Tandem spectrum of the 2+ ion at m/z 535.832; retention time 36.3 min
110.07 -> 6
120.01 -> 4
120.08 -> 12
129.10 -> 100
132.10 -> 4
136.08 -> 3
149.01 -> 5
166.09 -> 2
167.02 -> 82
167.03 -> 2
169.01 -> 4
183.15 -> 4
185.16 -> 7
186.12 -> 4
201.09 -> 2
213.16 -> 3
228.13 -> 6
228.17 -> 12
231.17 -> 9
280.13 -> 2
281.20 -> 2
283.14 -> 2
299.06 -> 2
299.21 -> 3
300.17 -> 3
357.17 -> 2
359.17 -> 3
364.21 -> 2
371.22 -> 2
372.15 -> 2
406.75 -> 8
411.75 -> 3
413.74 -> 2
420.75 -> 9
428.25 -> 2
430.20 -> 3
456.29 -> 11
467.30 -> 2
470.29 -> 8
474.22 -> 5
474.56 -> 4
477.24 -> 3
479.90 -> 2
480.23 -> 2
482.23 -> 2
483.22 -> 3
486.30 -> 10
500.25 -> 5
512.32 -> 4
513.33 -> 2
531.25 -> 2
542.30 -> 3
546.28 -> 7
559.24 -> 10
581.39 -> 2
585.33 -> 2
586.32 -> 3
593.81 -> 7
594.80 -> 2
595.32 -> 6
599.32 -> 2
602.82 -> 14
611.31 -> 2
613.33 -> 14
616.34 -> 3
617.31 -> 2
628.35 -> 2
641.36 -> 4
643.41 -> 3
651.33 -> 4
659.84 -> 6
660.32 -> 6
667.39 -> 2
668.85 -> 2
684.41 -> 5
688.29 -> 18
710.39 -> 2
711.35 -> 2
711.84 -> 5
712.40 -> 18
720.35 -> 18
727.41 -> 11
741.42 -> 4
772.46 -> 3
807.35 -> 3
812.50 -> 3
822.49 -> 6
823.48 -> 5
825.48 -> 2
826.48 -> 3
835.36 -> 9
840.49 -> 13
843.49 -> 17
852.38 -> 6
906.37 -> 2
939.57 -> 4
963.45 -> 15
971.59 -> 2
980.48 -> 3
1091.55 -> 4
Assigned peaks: 132.10 (y1); 213.16 (y2-H2O); 228.17 (b2); 231.17 (y2); 281.20 (b3-H2O); 299.21 (b3); 300.17 (internal NGK); 364.21 (b7++); 372.15 (internal AENG); 411.75 (b8-H2O++); 420.75 (b8++); 428.25 (b4); 470.29 (b9++); 486.30 (y9++); 542.30 (b5); 599.32 (b6); 643.41 (y6); 710.39 (b7-NH3); 727.41 (b7); 772.46 (y7); 812.50 (a8); 822.49 (b8-H2O); 823.48 (b8-NH3); 825.48 (y8-H2O); 840.49 (b8); 843.49 (y8); 939.57 (b9); 971.59 (y9)
Likeliest peptide: VKAENGKLVI
Est. probability: 0.99
Molecular formula: C48H87N13O14
Calculated monoisotopic mass: 1069.6495 Da
Explained intensity: 22%
Backbone bonds with an ion: 9 of 9
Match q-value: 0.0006
Protein match: Glyceraldehyde-3-phosphate dehydrogenase (GAPDH, P04406)
Taxon: Homo sapiens
Measured neutral mass: 1069.649 Da
Order not fixed by the main ion series: none

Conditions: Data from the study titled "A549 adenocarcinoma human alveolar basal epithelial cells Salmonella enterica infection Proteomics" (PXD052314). The study's record names Escherichia coli and Homo sapiens. Experimental condition: strain: A549; material: cells. There was no protease digestion in this experiment. Setup: Orbitrap Exploris 480, HCD.